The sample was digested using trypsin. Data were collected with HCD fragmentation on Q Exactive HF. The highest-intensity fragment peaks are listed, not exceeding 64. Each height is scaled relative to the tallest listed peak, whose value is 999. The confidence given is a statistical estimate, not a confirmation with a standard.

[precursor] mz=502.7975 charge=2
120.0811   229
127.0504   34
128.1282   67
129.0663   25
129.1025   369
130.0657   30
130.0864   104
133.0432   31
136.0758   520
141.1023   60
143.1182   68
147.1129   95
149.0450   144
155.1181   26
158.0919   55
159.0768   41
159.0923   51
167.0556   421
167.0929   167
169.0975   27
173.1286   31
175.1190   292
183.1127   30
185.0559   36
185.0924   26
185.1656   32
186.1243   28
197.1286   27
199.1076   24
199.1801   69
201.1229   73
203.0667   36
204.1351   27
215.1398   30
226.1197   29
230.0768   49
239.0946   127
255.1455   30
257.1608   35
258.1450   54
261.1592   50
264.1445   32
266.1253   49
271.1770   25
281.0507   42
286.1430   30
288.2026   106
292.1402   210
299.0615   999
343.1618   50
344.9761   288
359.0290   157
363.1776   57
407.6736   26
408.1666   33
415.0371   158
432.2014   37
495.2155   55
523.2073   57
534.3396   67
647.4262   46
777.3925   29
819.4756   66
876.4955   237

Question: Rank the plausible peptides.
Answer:
#1 KGD[Carbamidomethyl]IFLVR, fairly high

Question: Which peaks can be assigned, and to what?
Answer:
ion	m/z
imm F	120.0811
y1-NH3	158.0919
b2-NH3	169.0975
y1	175.1190
b2	186.1243
y2-NH3	257.1608
y4	534.3396
y5	647.4262
y6	819.4756
y7	876.4955

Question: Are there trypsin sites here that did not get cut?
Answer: 1: after K1.

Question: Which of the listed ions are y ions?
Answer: y1, y4, y5, y6 and y7.

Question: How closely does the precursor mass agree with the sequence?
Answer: The calculated m/z comes out at 502.7980, for an error of -1.0 ppm.

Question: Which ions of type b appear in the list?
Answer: b2.